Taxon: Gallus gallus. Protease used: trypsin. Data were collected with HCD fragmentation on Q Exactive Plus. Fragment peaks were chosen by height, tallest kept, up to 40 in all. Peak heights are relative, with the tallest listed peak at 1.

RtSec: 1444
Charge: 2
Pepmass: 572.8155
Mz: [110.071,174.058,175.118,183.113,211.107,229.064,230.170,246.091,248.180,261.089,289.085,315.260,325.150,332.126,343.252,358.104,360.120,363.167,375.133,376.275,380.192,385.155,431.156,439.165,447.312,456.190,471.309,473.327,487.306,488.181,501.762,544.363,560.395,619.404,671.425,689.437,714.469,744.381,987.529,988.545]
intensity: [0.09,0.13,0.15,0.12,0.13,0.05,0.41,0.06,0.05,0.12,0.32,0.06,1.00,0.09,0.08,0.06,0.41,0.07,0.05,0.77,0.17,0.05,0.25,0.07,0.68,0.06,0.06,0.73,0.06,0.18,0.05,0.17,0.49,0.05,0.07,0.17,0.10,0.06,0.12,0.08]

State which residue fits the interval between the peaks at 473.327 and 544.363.
The separation is 71.036, consistent with alanine (A) at residue mass 71.037.

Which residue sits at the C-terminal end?
Lysine (K)

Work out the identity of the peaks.
376.275  y1+
473.327  y2+
230.170  intact tag
360.120  b3+
289.085  b2+
431.156  b4+
488.181  b5+
544.363  y3+
174.058  b1+
261.089  a2+
714.469  y5+
332.126  a3+

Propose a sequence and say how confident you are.
(ac)-MDAAGLAPK(tmt) [confident, 99%]

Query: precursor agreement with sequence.
The m/z calculates to 572.8153, so the error is +0.3 ppm.